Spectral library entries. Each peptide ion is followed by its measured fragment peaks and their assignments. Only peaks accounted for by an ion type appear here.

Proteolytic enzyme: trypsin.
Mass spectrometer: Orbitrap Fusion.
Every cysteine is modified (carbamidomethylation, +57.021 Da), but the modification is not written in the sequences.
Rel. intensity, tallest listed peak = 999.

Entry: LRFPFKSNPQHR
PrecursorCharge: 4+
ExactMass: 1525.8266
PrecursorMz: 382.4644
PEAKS
[120.081,385] "F immonium"
[156.592,69] "y2++"
[158.092,83] "y1-NH3"
[175.119,686] "y1"
[198.123,112] "PQ-CO internal"
[202.082,72] "SN internal"
[217.133,115] "FP-CO internal"
[226.118,75] "PQ internal"
[245.127,62] "FP internal"
[253.165,701] "b2-NH3"
[260.634,70] "y4-NH3++"
[269.148,272] "y4++"
[270.192,710] "b2"
[294.167,80] "y2-H2O"
[295.153,82] "y2-NH3"
[312.177,734] "y2"
[363.178,65] "PQH internal"
[389.265,291] "a3"
[400.234,72] "b3-NH3"
[417.260,999] "b3"
[422.225,46] "y3-H2O"
[423.209,490] "y3-NH3"
[429.752,75] "b7-H2O++"
[433.733,68] "y7++"
[438.758,97] "b7++"
[440.236,311] "y3"
[487.267,54] "b8-NH3++"
[495.780,80] "b8++"
[520.262,127] "y4-NH3"
[537.288,492] "y4"
[548.297,50] "RFPF internal"
[633.386,494] "a5"
[651.330,79] "y5"
[661.381,420] "b5"
[721.337,116] "y6-NH3"
[738.364,268] "y6"
[789.478,74] "b6"
[990.552,45] "b8"
ID confidence: 0.99

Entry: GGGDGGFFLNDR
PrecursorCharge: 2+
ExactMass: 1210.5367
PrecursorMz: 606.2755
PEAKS
[120.081,442] "F immonium"
[172.072,192] "b3"
[173.055,79] "GD internal"
[175.119,254] "y1"
[177.102,99] "GF-CO internal"
[205.096,39] "GF internal"
[230.077,157] "ND internal"
[269.087,107] "b4-H2O"
[273.119,30] "y2-NH3"
[287.098,135] "b4"
[290.145,116] "y2"
[326.108,90] "b5-H2O"
[344.121,42] "b5"
[377.145,34] "DGGF internal"
[383.130,59] "b6-H2O"
[387.161,49] "y3-NH3"
[401.144,36] "b6"
[404.188,260] "y3"
[517.272,500] "y4"
[530.200,101] "b7-H2O"
[597.267,51] "precursor-H2O++"
[664.341,999] "y5"
[811.409,421] "y6"
[868.432,440] "y7"
[925.452,609] "y8"
[1040.475,65] "y9"
[1097.505,54] "y10"
ID confidence: 0.99

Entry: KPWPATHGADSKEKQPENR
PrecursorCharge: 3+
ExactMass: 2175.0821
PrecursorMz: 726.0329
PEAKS
[226.154,148] "b2"
[256.143,266] "PW-CO internal"
[284.139,296] "PW internal"
[289.161,288] "y2"
[412.233,347] "b3"
[515.256,827] "y4"
[588.957,320] "y16+++"
[643.315,224] "y5"
[650.987,252] "y17+++"
[748.367,268] "y13++"
[771.410,539] "y6"
[798.888,259] "y14++"
[822.415,165] "b15-H2O++"
[834.407,258] "y15++"
[873.932,223] "y16-H2O++"
[874.426,321] "y16-NH3++"
[882.931,999] "y16++"
[900.450,364] "y7"
[967.460,249] "y17-NH3++"
[975.967,314] "y17++"
[976.472,421] "y17++ 13C"
[1015.986,143] "y18-NH3++"
[1024.497,209] "y18++"
[1028.552,154] "y8"
[1115.579,324] "y9"
[1358.653,256] "y12"
ID confidence: 0.99

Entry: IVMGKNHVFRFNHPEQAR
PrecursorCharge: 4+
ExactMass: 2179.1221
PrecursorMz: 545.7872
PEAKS
[175.119,106] "y1"
[185.165,573] "a2"
[186.124,101] "GK internal"
[213.160,182] "b2"
[300.658,248] "y5++"
[369.189,39] "y6++"
[374.214,87] "y3"
[431.207,43] "MGKN internal"
[492.750,58] "y16++++"
[503.257,112] "y4"
[513.264,55] "y12+++"
[517.513,44] "y17++++"
[517.766,83] "y17++++ 13C"
[551.278,107] "y13+++"
[577.794,30] "y9++"
[593.977,59] "y14+++"
[600.310,328] "y5"
[612.984,397] "y15+++"
[651.326,405] "y10++"
[656.664,999] "y16+++"
[689.686,168] "y17+++"
[690.021,372] "y17+++ 13C"
[700.863,226] "y11++"
[737.367,48] "y6"
[769.392,278] "y12++"
[790.921,36] "b13++"
[791.417,49] "b13++ 13C"
[817.902,54] "y13-NH3++"
[826.414,218] "y13++"
[826.914,307] "y13++ 13C"
[918.975,132] "y15++"
[919.473,208] "y15++ 13C"
ID confidence: 0.99

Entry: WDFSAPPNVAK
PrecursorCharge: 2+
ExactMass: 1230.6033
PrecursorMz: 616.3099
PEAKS
[120.081,242] "F immonium"
[129.102,71] "y1-H2O"
[130.086,36] "y1-NH3"
[147.112,67] "y1"
[159.091,561] "W immonium"
[201.123,82] "y2-NH3"
[212.102,37] "PN internal"
[217.097,36] "FS-H2O internal"
[218.150,60] "y2"
[235.108,37] "FS internal"
[274.118,29] "a2"
[302.113,205] "b2"
[309.155,162] "PPN internal"
[311.170,65] "PNV internal"
[317.218,65] "y3"
[408.223,193] "PPNV internal"
[431.259,29] "y4"
[449.180,19] "b3"
[479.260,239] "PPNVA internal"
[528.313,190] "y5"
[608.341,34] "y6-NH3"
[625.366,999] "y6"
[696.403,142] "y7"
[783.434,113] "y8"
[930.499,109] "y9"
[1045.527,61] "y10"
ID confidence: 0.99